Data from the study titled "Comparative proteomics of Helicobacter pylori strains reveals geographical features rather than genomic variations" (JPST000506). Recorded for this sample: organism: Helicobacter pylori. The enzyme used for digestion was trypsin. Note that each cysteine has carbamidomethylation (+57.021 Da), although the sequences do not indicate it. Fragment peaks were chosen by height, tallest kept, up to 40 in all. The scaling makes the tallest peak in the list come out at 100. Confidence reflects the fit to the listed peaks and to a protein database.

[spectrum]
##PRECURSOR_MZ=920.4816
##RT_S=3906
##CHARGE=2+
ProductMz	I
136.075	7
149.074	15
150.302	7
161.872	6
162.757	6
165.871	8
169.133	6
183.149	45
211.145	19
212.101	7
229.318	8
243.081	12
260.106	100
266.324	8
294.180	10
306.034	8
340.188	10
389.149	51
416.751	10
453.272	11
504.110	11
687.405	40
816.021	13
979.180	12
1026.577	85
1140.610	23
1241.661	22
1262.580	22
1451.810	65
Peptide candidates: {"MQEPITNPLELAENLK": "probable"}
Modifications: none; Theoretical neutral mass: 1838.9448 Da; Error: +2.1 ppm; Backbone bonds with an ion: 6 of 15
Peak assignments: 687.405 = y6; 1026.577 = y9; 1140.610 = y10; 1241.661 = y11; 1451.810 = y13; 260.106 = b2; 389.149 = b3; 243.081 = b2-17; 183.149 = int. PI-28; 211.145 = int. PI; 212.101 = int. NP; 340.188 = int. EPI; 453.272 = int. PLEL